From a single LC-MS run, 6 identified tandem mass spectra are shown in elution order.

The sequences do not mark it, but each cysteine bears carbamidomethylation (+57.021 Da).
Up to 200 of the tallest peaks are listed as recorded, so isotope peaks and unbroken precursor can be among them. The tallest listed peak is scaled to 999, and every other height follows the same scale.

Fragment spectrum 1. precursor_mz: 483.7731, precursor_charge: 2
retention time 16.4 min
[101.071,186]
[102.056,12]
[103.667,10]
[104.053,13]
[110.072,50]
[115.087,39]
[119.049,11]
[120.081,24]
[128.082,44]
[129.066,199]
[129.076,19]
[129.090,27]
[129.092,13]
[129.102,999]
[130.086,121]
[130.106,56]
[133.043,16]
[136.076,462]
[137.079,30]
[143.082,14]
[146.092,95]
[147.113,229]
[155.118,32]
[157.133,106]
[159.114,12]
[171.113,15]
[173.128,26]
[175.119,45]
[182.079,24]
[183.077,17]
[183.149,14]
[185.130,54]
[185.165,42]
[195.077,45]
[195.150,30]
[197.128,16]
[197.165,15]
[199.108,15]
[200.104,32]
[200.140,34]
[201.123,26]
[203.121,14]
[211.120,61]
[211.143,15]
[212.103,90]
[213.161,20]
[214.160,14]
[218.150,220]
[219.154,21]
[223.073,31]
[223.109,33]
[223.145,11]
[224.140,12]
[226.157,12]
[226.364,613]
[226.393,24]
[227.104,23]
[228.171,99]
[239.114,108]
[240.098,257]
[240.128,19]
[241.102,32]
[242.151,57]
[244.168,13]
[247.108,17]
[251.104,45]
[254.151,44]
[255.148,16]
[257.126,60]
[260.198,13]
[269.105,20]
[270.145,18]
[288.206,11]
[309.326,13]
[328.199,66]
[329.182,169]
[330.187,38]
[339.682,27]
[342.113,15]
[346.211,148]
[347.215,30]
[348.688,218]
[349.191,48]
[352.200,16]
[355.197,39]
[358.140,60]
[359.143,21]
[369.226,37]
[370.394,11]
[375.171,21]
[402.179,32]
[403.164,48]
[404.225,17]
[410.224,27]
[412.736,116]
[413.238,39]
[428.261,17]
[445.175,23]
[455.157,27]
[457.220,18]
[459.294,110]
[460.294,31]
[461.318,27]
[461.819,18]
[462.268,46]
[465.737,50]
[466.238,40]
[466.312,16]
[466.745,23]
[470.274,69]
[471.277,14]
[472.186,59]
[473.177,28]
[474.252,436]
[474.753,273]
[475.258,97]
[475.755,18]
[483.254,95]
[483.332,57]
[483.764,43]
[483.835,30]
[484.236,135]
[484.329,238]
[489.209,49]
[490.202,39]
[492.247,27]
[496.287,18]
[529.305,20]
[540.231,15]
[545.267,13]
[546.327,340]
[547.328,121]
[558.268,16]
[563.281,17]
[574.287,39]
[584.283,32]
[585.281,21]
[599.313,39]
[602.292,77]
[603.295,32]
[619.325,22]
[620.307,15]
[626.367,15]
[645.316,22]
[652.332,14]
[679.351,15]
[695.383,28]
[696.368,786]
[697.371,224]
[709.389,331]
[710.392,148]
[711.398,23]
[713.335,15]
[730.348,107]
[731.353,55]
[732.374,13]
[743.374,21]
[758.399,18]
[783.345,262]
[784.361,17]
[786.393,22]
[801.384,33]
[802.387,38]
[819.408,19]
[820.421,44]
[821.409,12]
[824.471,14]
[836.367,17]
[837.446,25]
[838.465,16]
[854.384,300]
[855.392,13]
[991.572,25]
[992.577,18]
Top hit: QLHELQAK (fairly confident, 90%)
Modifications: none | Calculated mass: 965.5294 Da | Error: +2.3 ppm | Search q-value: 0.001 | Protein: PHD finger protein 21A (PHF21A, Q96BD5) | Position in protein: 36-43 | Organism: Homo sapiens
Annotation: 101.071 a1, 102.056 imm. E, 110.072 imm. H, 129.102 y1-18, 130.086 y1-17, 130.106 y1-18 13C, 147.113 y1, 200.140 y2-18, 201.123 y2-17, 218.150 y2, 219.154 y2 13C, 224.140 b2-18, 242.151 b2, 328.199 y3-18, 329.182 y3-17, 330.187 y3-17 13C, 346.211 y3, 347.215 y3 13C, 459.294 y4, 460.294 y4 13C, 732.374 b6-17, 820.421 b7

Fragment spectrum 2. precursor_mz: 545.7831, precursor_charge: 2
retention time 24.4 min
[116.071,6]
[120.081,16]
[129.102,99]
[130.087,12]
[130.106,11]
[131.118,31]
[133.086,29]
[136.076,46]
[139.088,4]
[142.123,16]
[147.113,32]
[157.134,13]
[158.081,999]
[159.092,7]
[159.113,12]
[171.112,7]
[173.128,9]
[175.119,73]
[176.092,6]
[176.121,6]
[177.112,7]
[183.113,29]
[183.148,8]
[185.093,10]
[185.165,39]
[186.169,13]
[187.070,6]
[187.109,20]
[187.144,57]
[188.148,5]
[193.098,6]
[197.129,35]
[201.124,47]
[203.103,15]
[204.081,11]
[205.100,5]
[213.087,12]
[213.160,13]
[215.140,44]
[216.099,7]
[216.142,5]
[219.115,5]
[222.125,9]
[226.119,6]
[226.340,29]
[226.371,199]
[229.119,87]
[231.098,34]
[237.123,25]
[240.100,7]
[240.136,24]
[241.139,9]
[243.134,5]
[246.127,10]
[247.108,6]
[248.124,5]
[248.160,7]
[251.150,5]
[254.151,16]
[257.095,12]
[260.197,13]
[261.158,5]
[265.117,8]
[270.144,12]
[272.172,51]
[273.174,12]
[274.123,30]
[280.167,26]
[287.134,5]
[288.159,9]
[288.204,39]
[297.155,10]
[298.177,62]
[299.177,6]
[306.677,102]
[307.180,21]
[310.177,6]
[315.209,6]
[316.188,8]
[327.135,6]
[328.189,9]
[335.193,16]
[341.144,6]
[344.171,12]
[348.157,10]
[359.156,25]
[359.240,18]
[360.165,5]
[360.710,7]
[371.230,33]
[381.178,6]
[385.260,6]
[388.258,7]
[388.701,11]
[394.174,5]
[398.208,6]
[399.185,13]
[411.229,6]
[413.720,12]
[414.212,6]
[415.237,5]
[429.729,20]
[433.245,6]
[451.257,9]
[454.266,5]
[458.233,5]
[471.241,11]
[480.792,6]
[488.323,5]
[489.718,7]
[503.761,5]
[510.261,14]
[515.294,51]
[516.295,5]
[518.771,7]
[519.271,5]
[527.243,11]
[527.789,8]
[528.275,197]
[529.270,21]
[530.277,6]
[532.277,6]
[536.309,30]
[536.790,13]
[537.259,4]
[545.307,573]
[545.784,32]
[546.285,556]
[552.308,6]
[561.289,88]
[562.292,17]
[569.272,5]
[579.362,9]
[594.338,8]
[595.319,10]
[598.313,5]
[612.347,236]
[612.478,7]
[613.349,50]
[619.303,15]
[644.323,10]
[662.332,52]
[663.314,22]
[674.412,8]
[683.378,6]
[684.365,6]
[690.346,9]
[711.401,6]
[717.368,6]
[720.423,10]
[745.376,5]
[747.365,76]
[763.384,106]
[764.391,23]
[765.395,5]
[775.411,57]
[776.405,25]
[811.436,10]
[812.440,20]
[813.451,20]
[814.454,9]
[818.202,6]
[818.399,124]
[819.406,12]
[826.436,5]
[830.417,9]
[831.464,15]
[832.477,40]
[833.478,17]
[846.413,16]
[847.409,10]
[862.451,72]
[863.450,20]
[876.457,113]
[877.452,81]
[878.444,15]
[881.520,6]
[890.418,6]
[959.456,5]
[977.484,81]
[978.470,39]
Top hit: LDVTTPESTK (fairly confident, 90%)
Modifications: none | Calculated mass: 1089.5554 Da | Error: -3.4 ppm | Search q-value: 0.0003
Annotation: 129.102 y1-18, 130.087 y1-17, 130.106 y1-18 13C, 147.113 y1, 201.124 a2, 229.119 b2, 248.160 y2, 310.177 b3-18, 328.189 b3, 335.193 y3, 411.229 b4-18, 545.784 precursor^2, 561.289 y5, 562.292 y5 13C, 644.323 y6-18, 662.332 y6, 745.376 y7-18, 763.384 y7, 764.391 y7 13C, 765.395 y7 13C2, 862.451 y8, 863.450 y8 13C, 977.484 y9

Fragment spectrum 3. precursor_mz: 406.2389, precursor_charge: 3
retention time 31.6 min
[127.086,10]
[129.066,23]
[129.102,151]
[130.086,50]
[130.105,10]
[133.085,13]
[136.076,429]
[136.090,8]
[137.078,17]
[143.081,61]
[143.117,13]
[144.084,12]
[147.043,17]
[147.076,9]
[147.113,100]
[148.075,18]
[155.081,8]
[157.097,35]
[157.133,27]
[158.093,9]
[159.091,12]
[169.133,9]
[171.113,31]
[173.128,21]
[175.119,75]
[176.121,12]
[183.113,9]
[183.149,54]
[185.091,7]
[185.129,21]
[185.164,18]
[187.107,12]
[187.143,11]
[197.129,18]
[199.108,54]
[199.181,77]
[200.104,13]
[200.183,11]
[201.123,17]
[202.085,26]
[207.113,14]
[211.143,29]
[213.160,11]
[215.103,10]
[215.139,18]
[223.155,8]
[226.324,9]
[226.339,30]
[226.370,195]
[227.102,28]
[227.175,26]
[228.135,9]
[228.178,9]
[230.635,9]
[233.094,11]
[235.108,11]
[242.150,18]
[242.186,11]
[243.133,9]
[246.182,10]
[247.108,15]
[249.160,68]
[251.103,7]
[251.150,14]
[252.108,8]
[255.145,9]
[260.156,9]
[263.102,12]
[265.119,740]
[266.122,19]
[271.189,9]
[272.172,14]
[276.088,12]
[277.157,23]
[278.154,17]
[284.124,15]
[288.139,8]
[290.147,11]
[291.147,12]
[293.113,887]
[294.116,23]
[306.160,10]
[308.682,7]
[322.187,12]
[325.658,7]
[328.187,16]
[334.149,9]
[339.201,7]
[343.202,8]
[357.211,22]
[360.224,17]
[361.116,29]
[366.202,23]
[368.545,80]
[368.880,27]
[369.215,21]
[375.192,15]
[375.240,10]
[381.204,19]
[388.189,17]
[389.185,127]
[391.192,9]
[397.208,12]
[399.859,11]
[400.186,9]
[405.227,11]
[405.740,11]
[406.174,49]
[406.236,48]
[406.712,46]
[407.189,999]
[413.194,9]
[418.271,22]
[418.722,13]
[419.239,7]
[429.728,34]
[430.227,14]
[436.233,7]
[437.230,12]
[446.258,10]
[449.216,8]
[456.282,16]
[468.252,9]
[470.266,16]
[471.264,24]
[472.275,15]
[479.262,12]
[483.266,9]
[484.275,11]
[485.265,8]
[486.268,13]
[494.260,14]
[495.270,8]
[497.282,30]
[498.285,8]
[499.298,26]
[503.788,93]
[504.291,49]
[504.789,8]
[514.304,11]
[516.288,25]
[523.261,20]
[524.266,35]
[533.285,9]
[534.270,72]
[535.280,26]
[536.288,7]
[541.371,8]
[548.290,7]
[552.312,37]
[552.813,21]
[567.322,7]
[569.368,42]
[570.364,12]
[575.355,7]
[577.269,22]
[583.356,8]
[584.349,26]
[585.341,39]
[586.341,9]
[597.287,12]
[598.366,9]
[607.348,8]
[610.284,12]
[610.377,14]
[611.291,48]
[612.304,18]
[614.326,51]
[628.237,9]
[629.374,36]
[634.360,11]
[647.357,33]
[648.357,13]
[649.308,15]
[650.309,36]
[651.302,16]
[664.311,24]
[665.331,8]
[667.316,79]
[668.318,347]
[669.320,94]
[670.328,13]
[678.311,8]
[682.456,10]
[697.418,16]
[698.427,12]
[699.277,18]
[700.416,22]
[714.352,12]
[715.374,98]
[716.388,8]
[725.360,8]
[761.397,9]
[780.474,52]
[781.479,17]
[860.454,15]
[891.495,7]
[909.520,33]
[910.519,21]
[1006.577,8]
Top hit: LPPEGILHNVK (fairly confident, 90%)
Modifications: none | Calculated mass: 1215.6976 Da | Error: -2.2 ppm | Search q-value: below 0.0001 | Protein: Intermembrane lipid transfer protein VPS13D (VPS13D, Q5THJ4) | Position in protein: 1846-1856 | Organism: Homo sapiens
Annotation: 129.102 y1-18, 130.086 y1-17, 130.105 y1-18 13C, 147.113 y1, 183.149 a2, 211.143 b2, 246.182 y2, 360.224 y3, 368.545 y10^3, 368.880 y10^3 13C, 369.215 y10^3 13C2, 446.258 y8-18^2, 486.268 b9^2, 494.260 b5, 495.270 y9-17^2, 497.282 y4, 498.285 y4 13C, 503.788 y9^2, 504.291 y9^2 13C, 504.789 y9^2 13C2, 552.312 y10^2, 552.813 y10^2 13C, 607.348 b6, 780.474 y7, 781.479 y7 13C, 891.495 y8-18, 909.520 y8, 910.519 y8 13C, 1006.577 y9

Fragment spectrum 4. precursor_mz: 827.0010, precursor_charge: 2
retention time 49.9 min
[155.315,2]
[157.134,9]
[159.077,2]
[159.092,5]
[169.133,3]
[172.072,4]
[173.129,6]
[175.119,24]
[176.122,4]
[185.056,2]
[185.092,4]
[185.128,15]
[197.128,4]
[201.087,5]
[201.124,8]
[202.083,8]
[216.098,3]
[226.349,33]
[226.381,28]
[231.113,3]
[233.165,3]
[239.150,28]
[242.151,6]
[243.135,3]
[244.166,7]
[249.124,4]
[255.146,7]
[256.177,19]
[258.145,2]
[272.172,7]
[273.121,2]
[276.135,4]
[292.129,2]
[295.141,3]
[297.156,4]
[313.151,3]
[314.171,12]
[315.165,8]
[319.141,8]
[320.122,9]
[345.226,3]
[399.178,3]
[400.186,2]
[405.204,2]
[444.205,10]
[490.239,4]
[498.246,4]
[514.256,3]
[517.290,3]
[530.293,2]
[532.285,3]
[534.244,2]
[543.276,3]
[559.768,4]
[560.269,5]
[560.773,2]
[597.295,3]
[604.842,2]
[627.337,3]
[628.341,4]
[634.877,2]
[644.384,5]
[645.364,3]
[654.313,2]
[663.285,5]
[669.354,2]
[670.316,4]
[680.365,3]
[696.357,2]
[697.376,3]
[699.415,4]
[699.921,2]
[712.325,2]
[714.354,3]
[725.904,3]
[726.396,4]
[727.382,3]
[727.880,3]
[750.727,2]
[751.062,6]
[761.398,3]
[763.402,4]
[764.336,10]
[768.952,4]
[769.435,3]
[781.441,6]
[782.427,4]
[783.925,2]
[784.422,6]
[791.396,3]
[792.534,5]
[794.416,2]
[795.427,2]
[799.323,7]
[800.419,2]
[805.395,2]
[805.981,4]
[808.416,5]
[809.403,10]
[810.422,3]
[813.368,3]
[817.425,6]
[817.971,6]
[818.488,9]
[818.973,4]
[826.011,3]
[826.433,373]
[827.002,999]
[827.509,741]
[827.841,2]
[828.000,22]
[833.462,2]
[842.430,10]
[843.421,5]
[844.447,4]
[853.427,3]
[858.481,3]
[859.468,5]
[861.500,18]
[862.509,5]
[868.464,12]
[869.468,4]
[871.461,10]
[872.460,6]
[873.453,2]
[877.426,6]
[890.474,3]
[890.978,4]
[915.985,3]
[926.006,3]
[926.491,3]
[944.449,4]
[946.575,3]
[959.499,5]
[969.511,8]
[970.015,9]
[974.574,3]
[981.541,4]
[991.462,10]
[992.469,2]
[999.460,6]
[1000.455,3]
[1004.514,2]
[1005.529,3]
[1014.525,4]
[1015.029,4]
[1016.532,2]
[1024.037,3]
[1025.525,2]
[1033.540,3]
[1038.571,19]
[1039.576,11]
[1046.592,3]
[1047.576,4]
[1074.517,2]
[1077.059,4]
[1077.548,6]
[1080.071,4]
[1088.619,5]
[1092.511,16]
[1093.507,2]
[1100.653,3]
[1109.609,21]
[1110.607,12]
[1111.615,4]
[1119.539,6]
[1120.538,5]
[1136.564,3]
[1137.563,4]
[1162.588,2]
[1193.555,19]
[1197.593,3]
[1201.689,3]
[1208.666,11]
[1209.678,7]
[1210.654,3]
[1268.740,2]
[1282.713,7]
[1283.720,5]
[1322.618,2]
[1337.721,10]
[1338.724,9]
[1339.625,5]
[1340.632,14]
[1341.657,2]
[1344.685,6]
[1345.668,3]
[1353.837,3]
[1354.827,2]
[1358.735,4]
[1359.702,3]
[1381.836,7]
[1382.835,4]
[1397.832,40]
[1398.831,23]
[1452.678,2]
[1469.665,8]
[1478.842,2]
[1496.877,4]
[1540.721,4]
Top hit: VRPVLNLPGPGPALPR (fairly confident, 90%)
Modifications: none | Calculated mass: 1651.9886 Da | Error: -0.7 ppm | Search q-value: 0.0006 | Protein: Uncharacterized protein MISP3 (MISP3, Q96FF7) | Position in protein: 39-54 | Organism: Homo sapiens
Annotation: 175.119 y1, 176.122 y1 13C, 239.150 b2-17, 255.146 y2-17, 256.177 b2, 272.172 y2, 634.877 b13^2, 699.415 y14^2, 699.921 y14^2 13C, 768.952 y15-17^2, 818.488 precursor-17^2, 827.002 precursor^2, 827.509 precursor^2 13C, 861.500 y9, 862.509 y9 13C, 946.575 b9, 974.574 y10, 1088.619 y11, 1100.653 b11, 1201.689 y12, 1268.740 b13, 1353.837 a14, 1381.836 b14, 1382.835 b14 13C, 1397.832 y14, 1398.831 y14 13C

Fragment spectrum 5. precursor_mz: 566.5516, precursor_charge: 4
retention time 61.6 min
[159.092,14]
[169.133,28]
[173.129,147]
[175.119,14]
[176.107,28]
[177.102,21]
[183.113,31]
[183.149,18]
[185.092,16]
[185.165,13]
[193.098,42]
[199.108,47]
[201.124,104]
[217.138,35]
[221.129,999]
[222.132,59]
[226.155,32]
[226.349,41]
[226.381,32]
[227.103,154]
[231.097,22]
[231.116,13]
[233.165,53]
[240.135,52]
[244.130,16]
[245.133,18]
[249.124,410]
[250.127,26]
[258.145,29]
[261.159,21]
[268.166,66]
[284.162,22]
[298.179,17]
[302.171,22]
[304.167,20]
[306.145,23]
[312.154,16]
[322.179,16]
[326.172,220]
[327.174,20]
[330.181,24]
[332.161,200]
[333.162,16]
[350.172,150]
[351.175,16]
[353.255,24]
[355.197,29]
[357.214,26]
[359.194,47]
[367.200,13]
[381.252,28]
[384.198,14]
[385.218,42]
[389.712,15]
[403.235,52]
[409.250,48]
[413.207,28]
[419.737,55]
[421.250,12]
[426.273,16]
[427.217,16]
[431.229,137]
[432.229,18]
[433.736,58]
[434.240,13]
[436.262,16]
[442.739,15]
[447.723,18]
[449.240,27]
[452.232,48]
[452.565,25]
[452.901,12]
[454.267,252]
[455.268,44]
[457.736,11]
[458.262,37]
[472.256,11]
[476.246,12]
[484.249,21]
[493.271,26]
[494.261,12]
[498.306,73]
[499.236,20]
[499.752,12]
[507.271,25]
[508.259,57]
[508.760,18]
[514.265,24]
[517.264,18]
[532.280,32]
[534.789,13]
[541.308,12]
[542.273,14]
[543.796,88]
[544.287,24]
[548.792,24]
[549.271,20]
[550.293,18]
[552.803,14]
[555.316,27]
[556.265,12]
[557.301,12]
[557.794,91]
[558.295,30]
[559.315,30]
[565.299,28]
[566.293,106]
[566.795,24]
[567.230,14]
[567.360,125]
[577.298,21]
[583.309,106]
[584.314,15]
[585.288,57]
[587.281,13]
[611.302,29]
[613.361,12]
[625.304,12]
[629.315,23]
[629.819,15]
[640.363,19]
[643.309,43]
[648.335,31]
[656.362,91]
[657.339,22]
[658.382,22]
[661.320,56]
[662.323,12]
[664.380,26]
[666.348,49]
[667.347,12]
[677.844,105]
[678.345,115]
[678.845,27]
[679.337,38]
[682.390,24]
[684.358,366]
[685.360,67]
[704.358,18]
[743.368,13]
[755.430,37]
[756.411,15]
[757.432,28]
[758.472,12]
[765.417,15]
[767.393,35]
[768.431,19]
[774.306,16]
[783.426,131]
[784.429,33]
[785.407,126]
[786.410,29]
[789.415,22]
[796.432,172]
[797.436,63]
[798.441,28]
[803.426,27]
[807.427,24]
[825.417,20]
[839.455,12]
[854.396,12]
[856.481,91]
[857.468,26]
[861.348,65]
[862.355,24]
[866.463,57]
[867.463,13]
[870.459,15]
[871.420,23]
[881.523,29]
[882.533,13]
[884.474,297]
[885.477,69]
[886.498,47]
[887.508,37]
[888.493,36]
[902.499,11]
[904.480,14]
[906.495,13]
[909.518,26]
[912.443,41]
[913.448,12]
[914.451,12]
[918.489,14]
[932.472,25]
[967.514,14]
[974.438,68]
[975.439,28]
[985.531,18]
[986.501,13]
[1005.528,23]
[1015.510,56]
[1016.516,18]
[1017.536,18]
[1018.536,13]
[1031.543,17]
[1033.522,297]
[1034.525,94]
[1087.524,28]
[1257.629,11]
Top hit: RLDLPSNLPGLILSSEHCNK (fairly confident, 90%)
Modifications: only the fixed ones | Calculated mass: 2262.1791 Da | Error: -0.8 ppm | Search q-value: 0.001 | Protein: C-myc promoter-binding protein (DENND4A, Q7Z401) | Position in protein: 1681-1700 | Organism: Homo sapiens
Annotation: 244.130 y2-17, 261.159 y2, 298.179 b5^2, 385.218 b3, 389.712 b7-18^2, 452.232 y12^3, 452.565 y12^3 13C, 452.901 y12^3 13C2, 498.306 b4, 629.315 y11^2, 629.819 y11^2 13C, 664.380 b6-18, 677.844 y12^2, 678.345 y12^2 13C, 678.845 y12^2 13C2, 682.390 b6, 796.432 b7, 797.436 b7 13C, 798.441 b7 13C2, 861.348 y7, 862.355 y7 13C, 881.523 a8, 882.533 a8 13C, 909.518 b8, 974.438 y8, 975.439 y8 13C, 1087.524 y9, 1257.629 y11

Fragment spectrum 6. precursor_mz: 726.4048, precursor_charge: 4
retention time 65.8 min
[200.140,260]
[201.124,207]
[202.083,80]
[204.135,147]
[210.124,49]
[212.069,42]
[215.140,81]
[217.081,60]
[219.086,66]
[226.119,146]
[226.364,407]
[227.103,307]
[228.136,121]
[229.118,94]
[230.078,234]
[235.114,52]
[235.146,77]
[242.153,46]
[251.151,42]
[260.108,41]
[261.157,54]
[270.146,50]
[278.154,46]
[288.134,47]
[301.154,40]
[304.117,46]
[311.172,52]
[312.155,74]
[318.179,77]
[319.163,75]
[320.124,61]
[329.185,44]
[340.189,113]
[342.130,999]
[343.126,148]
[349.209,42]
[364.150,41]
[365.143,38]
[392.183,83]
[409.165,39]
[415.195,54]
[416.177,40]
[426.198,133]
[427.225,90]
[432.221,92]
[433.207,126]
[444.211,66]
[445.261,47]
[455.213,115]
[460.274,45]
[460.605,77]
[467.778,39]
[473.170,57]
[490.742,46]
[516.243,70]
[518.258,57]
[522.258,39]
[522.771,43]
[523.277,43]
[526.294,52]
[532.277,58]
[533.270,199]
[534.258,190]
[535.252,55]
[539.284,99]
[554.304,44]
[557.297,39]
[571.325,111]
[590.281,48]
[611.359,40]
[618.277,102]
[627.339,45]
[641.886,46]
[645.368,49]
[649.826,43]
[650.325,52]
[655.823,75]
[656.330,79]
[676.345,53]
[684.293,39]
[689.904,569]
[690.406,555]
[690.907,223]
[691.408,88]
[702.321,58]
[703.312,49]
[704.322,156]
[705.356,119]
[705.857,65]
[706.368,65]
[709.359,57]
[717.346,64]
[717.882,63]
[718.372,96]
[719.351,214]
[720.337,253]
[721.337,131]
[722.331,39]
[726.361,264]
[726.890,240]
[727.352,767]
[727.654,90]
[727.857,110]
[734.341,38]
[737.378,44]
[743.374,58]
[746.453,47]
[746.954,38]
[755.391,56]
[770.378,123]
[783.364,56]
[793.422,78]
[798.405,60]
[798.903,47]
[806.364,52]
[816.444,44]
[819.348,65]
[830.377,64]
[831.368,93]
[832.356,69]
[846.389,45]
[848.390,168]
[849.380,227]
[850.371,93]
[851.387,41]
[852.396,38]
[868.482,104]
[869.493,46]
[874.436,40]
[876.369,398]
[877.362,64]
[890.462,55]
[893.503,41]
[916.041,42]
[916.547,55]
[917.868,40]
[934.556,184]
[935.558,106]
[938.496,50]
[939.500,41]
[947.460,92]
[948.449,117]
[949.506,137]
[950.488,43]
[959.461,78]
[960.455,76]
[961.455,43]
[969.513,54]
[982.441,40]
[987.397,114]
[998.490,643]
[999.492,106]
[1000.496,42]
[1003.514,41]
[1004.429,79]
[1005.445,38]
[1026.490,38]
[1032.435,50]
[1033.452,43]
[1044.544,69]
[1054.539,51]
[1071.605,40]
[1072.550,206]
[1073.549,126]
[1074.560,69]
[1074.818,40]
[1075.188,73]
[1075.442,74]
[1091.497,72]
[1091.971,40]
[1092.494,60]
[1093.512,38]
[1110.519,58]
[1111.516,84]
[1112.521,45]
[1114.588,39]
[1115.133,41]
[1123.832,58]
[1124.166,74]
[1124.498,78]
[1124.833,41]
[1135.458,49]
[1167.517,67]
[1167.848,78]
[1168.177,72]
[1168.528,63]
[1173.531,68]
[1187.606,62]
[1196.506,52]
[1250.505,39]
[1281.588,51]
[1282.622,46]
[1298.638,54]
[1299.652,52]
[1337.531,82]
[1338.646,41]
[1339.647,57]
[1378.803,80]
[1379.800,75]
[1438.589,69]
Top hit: GPALAEHPGELPELLPPIHPGLLHLER (fairly confident, 90%)
Modifications: none | Calculated mass: 2901.5865 Da | Error: +1.2 ppm | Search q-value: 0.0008 | Protein: Protein FAM83G (FAM83G, A6ND36) | Position in protein: 378-404 | Organism: Homo sapiens
Annotation: 226.119 b3, 460.274 y12^3, 467.778 y8^2, 539.284 b6, 554.304 y4, 649.826 b13^2, 650.325 b13^2 13C, 676.345 b7, 689.904 y12^2, 690.406 y12^2 13C, 690.907 y12^2 13C2, 691.408 y12^2 13C3, 746.453 y13^2, 746.954 y13^2 13C, 755.391 b8-18, 916.041 y16^2, 916.547 y8-18, 934.556 y8, 935.558 y8 13C, 959.461 b10, 1044.544 a11, 1054.539 b11-18, 1071.605 y9, 1072.550 b11, 1073.549 b11 13C, 1074.560 b11 13C2, 1298.638 b13, 1299.652 b13 13C, 1378.803 y12, 1379.800 y12 13C

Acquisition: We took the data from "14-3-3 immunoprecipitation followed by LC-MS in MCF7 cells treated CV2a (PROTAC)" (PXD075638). The biological source of the sample is Homo sapiens. Sample details: strain: MCF7; material: cells; extract: pan-14-3-3 immunoprecipitation. Digestion: trypsin. Fragmentation by HCD; spectra measured on Orbitrap Exploris 480.